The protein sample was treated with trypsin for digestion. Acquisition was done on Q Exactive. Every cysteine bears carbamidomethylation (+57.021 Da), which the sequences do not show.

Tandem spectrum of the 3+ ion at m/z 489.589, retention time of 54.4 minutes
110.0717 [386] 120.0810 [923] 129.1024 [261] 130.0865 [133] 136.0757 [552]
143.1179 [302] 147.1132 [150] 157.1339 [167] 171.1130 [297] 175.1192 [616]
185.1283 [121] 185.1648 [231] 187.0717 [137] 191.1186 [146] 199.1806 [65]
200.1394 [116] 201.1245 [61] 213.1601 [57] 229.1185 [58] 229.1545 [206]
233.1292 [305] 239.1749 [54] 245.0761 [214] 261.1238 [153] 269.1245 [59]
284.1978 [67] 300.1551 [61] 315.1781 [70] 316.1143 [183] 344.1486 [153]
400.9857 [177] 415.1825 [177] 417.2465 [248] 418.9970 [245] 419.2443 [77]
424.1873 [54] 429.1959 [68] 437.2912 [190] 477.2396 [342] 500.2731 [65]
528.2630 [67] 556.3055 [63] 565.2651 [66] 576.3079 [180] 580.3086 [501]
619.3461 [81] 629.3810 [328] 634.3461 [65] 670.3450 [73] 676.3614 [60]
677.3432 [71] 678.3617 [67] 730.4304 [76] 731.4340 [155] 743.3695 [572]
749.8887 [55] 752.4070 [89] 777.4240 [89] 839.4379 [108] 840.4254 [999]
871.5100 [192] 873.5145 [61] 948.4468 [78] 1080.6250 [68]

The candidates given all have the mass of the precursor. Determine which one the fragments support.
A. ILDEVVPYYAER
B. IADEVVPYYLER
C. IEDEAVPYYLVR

Candidate B. Ion types: b and y; matched: 2 for A, 10 for B and 2 for C.

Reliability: 0.99
Identified fragments: y6 at 840.4254, y1 at 175.1192, y5 at 743.3695, imm Y at 136.0757, y4 at 580.3086, y3 at 417.2465, internal ADE at 316.1143, internal ADEV at 415.1825, a2 at 157.1339, b2 at 185.1283, y11++ at 677.3432, b4 at 429.1959, b5 at 528.2630, a5 at 500.2731, b3 at 300.1551, internal PYY at 424.1873
Likely interfering peptide: YPGTTFMNHIMR [z=3] - b2 at 261.1238, y3 at 419.2443, y4 at 556.3055, y5 at 670.3450, y7 at 948.4468